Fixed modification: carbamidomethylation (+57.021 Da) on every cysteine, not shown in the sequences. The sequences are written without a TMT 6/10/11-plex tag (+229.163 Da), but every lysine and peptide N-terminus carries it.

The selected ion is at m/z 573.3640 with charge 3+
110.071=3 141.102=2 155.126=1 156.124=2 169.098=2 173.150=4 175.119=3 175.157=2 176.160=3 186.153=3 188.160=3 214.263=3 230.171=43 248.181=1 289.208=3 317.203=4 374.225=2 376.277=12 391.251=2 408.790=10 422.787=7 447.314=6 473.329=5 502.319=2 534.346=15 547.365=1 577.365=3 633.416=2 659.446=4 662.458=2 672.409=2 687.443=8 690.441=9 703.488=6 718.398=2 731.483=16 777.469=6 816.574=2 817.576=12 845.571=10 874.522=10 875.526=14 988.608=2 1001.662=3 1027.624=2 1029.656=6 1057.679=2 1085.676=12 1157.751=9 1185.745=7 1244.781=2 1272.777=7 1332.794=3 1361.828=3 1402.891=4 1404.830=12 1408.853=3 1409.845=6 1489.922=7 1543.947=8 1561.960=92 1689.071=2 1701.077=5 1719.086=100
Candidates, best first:
- SGKLPSGVSAK, 0.99
Mods: only the fixed ones
Mass error: -0.3 ppm
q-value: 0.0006
Source protein: RRP12-like protein (RRP12, Q5JTH9)
Measured neutral mass: 1717.070 Da
Marked peaks: 376.277 (y1), 447.314 (y2), 534.346 (y3), 633.416 (y4), 690.441 (y5), 777.469 (y6), 874.522 (y7), 317.203 (b1), 374.225 (b2), 731.483 (b3), 422.787 (b4(2+)), 1085.676 (b7), 289.208 (a1), 703.488 (a3), 1057.679 (a7), 230.171 (tag ion)

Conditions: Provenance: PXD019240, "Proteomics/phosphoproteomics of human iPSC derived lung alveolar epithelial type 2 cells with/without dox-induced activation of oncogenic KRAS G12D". This one is from Homo sapiens. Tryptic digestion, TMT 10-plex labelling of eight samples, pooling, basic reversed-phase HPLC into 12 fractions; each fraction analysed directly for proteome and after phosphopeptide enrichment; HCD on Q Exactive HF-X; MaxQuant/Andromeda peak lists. Experimental condition: strain: iPSC line with NKX2-1 GFP and SFTPC tdTomato reporters; material: iPSC-derived alveolar epithelial type 2 cells; genotype: doxycycline-inducible KRAS G12D in AAVS1; extract: whole proteome; tmt mix: doxycycline vs vehicle. Proteins were proteolysed with trypsin. Spectra were acquired on Q Exactive HF-X. Note that fragments of known charge are reported as if singly charged.